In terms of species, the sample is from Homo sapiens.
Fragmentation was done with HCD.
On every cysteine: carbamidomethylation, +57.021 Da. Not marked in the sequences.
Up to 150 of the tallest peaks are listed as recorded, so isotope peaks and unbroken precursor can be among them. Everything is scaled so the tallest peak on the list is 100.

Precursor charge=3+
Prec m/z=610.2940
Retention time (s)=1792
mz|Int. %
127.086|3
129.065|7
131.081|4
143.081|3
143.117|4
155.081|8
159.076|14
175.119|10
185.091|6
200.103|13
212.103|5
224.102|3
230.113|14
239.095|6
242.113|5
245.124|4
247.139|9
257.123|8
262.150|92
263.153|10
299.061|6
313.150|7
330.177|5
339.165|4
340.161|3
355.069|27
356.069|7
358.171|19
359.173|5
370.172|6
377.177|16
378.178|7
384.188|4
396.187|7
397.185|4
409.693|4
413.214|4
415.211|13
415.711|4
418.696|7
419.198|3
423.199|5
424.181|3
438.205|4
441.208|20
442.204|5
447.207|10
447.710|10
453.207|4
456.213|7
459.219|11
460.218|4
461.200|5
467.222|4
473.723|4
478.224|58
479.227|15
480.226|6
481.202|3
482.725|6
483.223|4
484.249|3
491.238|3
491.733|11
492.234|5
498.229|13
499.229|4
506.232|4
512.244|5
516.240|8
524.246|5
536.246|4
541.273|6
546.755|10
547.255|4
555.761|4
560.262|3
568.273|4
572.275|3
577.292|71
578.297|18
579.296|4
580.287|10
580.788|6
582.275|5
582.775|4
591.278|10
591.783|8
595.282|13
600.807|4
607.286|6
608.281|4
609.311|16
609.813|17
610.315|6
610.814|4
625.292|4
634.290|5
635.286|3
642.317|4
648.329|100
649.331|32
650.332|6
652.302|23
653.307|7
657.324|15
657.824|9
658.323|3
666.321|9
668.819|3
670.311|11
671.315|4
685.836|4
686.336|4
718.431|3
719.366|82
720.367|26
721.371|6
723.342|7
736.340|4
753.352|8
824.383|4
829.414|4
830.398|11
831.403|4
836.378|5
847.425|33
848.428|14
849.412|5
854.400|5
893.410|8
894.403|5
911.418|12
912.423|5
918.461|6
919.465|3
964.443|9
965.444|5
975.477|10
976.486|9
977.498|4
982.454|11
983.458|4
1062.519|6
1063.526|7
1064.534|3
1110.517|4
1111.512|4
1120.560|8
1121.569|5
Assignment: TGAQTGPGPSGAQAAVTDSR (0.99)
Formula: C73H121N25O30
Calculated monoisotopic mass: 1827.8711 Da
Matched intensity: 74%
Taxon: Homo sapiens
Neutral mass: 1827.860 Da
Assigned peaks: 648.329 y6; 262.150 y2; 719.366 y7; 577.292 y5; 478.224 y4; 847.425 y8; 649.331 y6 iso1; 720.367 y7 iso1; 652.302 b8-H2O; 441.208 b5-H2O; 358.171 b4; 578.297 y5 iso1; 377.177 y3; 657.324 y14^2; 479.227 y4 iso1; 230.113 b3; 159.076 b2; 848.428 y8 iso1; 200.103 int. AQ; 498.229 b6-H2O; 415.211 y8-H2O^2; 595.282 b7-H2O; 911.418 b11; 830.398 y8-NH3; 670.311 b8; 459.219 b5; 982.454 b12; 975.477 y10; 263.153 y2 iso1; 175.119 y1; 580.287 y12^2; 964.443 b12-H2O; 657.824 y14^2 iso1; 976.486 y10 iso1; 893.410 b11-H2O; 155.081 int. GP; 516.240 b6; 257.123 int. GAQ; 396.187 int. PGPSG; 378.178 y3 iso1; 313.150 int. TGPG; 129.065 int. GA; 653.307 b8-H2O iso1; 1063.526 y11 iso1; 1062.519 y11; 580.788 y12^2 iso1; 185.091 int. PS; 480.226 y4 iso2; 721.371 y7 iso2; 918.461 y9; 650.332 y6 iso2; 461.200 y4-NH3; 330.177 a4; 912.423 b11 iso1; 359.173 b4 iso1; 242.113 int. GPS; 965.444 b12-H2O iso1; 212.103 b3-H2O; 512.244 int. PSGAQA; 854.400 b10; 831.403 y8-NH3 iso1; 245.124 y2-NH3; 983.458 b12 iso1; 499.229 b6-H2O iso1; 1110.517 b13; 686.336 y15^2 iso1; 685.836 y15^2; 671.315 b8 iso1; 339.165 int. PGPS; 642.317 a8; 977.498 y10 iso2; 1111.512 b13 iso1; 415.711 y8-H2O^2 iso1; 467.222 int. PGPSGA; 579.296 y5 iso2; 829.414 y8-H2O; 384.188 int. QTGP; 131.081 a2; 919.465 y9 iso1; 560.262 y5-NH3; 340.161 b4-H2O; 127.086 int. GP-CO; 224.102 int. GPS-H2O; 143.081 int. AA; 658.323 y14^2 iso2; 1064.534 y11 iso2